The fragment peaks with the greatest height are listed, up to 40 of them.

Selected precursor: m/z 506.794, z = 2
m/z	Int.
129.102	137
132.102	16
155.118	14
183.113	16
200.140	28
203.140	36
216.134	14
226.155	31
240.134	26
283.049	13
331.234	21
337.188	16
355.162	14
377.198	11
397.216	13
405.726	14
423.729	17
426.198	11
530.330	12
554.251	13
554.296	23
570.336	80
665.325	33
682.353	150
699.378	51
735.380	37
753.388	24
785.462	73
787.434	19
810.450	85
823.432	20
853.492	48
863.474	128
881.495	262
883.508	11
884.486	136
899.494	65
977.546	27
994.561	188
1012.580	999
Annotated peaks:
- y1, 132.102
- y2, 203.140
- b2, 226.155
- y3, 331.234
- b3-H2O, 337.188
- internal PEQ, 355.162
- b7-NH3²⁺, 397.216
- b7²⁺, 405.726
- internal PEQA, 426.198
- y5, 530.330
- b5, 554.296
- b6-NH3, 665.325
- b6, 682.353
- y7, 787.434
- b7, 810.450
- b8-H2O, 863.474
- y8, 884.486
- precursor, 1012.580
Top hit: KPEQAQKAL (secure)
Modified residues: none; Elemental formula: C44H77N13O14; Calculated monoisotopic mass: 1011.5713 Da; Share of listed intensity explained: 60%; Backbone bonds with an ion: 7 of 8; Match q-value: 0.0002; Observed mass: 1011.573 Da

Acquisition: Derived from Homo sapiens. Experimental condition: material: primary tumor tissue (colon); clinical group: colorectal adenocarcinoma; extract: HLA class I peptides (W6/32 immunoprecipitation). The spectra come from peptides that were not subjected to protease digestion. Acquired on Orbitrap Ascend.